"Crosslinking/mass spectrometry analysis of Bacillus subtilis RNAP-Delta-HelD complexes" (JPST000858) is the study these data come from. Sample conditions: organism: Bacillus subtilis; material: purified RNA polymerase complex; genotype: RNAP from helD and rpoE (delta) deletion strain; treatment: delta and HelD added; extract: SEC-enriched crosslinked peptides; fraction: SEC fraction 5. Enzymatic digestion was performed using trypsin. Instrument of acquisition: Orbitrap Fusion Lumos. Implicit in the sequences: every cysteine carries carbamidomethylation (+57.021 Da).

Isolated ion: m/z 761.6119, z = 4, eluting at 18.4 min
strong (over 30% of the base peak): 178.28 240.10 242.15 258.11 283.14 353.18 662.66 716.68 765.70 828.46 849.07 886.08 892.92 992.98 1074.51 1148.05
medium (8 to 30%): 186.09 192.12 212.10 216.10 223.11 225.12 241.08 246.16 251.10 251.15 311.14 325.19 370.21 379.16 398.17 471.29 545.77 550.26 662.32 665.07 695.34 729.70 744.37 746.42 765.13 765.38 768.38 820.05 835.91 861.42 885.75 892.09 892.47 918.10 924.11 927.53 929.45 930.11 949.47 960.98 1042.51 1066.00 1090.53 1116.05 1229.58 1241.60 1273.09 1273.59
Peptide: EQIQSYFYSLDQNHSIPNRM(+15.99)EQTAK [0.90]
Calculated mass: 3042.4141 Da
Precursor mass error: +1.4 ppm
Matched intensity: 61%
Bond coverage: 9 of 24
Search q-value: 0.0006
What each peak is: 212.10 = internal PN; 216.10 = internal QS; 223.11 = internal SY-28; 240.10 = b2-18; 241.08 = b2-17; 242.15 = internal QI; 251.10 = internal SY; 258.11 = b2; 283.14 = internal YF-28; 311.14 = internal YF; 325.19 = internal IPN; 353.18 = b3-18; 370.21 = internal QIQ; 379.16 = internal QSY; 398.17 = internal SYF; 545.77 = y9^2+; 662.32 = y17^3+; 716.68 = y18^3+; 765.70 = y19^3+; 820.05 = y20^3+; 849.07 = y21^3+; 861.42 = y7-18; 892.92 = y15^2+; 929.45 = y23^3+; 949.47 = y16^2+; 960.98 = y17-64^2+; 992.98 = y17^2+; 1042.51 = y18-64^2+; 1066.00 = y18-17^2+; 1074.51 = y18^2+; 1090.53 = y9; 1116.05 = y19-64^2+; 1148.05 = y19^2+; 1229.58 = y20^2+; 1241.60 = b10-18; 1273.09 = y21^2+; 1273.59 = y21^2+ M+1